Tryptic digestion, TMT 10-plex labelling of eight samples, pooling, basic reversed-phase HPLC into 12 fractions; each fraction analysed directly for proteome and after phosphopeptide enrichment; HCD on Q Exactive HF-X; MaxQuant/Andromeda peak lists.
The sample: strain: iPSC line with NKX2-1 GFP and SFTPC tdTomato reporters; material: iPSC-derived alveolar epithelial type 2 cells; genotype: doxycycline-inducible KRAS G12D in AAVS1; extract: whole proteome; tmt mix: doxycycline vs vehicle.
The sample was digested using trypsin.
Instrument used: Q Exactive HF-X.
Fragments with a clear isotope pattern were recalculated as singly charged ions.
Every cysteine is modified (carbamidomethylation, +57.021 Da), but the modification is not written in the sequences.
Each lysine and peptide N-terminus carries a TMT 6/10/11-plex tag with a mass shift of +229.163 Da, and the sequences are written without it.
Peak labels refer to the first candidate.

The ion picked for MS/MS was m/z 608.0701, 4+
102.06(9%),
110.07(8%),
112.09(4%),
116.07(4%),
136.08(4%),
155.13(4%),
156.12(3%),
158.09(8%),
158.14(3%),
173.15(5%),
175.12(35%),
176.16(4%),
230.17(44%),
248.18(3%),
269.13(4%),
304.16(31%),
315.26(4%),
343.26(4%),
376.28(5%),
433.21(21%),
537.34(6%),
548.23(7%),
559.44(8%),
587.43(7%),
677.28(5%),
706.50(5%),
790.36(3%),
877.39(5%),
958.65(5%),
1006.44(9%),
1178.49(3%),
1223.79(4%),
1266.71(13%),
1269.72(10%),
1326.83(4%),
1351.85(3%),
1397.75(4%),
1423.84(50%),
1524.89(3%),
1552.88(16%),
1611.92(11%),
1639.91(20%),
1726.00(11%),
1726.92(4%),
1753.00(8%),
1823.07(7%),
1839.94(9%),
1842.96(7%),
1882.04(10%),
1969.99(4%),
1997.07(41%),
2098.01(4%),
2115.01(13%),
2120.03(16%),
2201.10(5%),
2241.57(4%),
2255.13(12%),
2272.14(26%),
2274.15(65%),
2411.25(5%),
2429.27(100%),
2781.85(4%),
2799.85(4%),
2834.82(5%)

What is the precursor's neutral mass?
2428.251 Da [(m/z − 1.00728) × 4].

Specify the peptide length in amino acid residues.
Peptide length = 14 residues.

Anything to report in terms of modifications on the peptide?
Negative.

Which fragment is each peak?
ion	m/z
y1	175.12
y2	304.16
y3	433.21
y4	548.23
y5	677.28
y6	790.36
y7	877.39
y8	1006.44
y10	1178.49
b1	587.43
b6	1423.84
b7	1552.88
b8	1639.91
b9	1753.00
b10	1882.04
b11	1997.07
y1-NH3	158.09
a1	559.44
a2	706.50
a7	1524.89
a8	1611.92
parent	2429.27
immonium E	102.06
immonium R-NH3	112.09
whole tag	230.17

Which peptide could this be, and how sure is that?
{"KFCKGDESLEDEER": "99%"}

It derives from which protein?
Histone-lysine N-methyltransferase SETMAR (SETMAR, Q53H47), residues 392 to 405.

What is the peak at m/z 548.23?
The signal at m/z 548.23 corresponds to y4, namely the last 4 residues (DEER), charge 1+.